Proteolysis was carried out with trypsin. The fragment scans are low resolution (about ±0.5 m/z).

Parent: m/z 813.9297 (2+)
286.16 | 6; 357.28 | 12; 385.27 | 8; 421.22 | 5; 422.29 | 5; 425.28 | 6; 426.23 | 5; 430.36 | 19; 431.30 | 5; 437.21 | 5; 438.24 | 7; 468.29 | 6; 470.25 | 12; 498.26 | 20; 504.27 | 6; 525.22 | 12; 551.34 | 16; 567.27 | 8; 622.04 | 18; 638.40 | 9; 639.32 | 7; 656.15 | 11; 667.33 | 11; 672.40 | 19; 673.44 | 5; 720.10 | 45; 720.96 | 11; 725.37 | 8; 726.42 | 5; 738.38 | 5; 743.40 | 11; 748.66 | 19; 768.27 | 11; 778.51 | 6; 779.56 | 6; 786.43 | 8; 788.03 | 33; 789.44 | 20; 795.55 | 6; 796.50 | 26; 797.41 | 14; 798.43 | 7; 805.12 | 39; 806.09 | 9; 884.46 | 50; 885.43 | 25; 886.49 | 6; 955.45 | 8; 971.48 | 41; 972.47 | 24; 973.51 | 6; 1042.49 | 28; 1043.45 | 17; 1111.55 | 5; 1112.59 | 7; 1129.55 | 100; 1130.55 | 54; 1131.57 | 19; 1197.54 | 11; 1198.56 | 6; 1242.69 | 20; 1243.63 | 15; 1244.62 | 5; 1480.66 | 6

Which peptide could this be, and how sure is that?
MGPVISASPDNKPSVK (prob. 99%)

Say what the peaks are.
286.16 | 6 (b(3)); 357.28 | 12 (a(4)); 385.27 | 8 (b(4)); 421.22 | 5 (unknown); 422.29 | 5 (unknown); 425.28 | 6 (unknown); 426.23 | 5 (unknown); 430.36 | 19 (y(4)); 431.30 | 5 (y(4)+i); 437.21 | 5 (unknown); 438.24 | 7 (unknown); 468.29 | 6 (unknown); 470.25 | 12 (a(5)); 498.26 | 20 (b(5)); 504.27 | 6 (unknown); 525.22 | 12 (unknown); 551.34 | 16 (unknown); 567.27 | 8 (b(6)-H2O); 622.04 | 18 (y(12)^2); 638.40 | 9 (b(7)-H2O); 639.32 | 7 (unknown); 656.15 | 11 (unknown); 667.33 | 11 (unknown); 672.40 | 19 (y(6)); 673.44 | 5 (y(6)+i); 720.10 | 45 (y(14)^2); 720.96 | 11 (unknown); 725.37 | 8 (b(8)-H2O); 726.42 | 5 (unknown); 738.38 | 5 (unknown); 743.40 | 11 (b(8)); 748.66 | 19 (y(15)^2); 768.27 | 11 (unknown); 778.51 | 6 (unknown); 779.56 | 6 (unknown); 786.43 | 8 (unknown); 788.03 | 33 (unknown); 789.44 | 20 (unknown); 795.55 | 6 (unknown); 796.50 | 26 (unknown); 797.41 | 14 (unknown); 798.43 | 7 (unknown); 805.12 | 39 (precursor-H2O^2); 806.09 | 9 (unknown); 884.46 | 50 (y(8)); 885.43 | 25 (y(8)+i); 886.49 | 6 (unknown); 955.45 | 8 (b(10)); 971.48 | 41 (y(9)); 972.47 | 24 (y(9)+i); 973.51 | 6 (unknown); 1042.49 | 28 (y(10)); 1043.45 | 17 (y(10)+i); 1111.55 | 5 (y(11)-H2O); 1112.59 | 7 (y(11)-NH3); 1129.55 | 100 (y(11)); 1130.55 | 54 (y(11)+i); 1131.57 | 19 (unknown); 1197.54 | 11 (b(12)); 1198.56 | 6 (b(12)+i); 1242.69 | 20 (y(12)); 1243.63 | 15 (y(12)+i); 1244.62 | 5 (unknown); 1480.66 | 6 (b(15))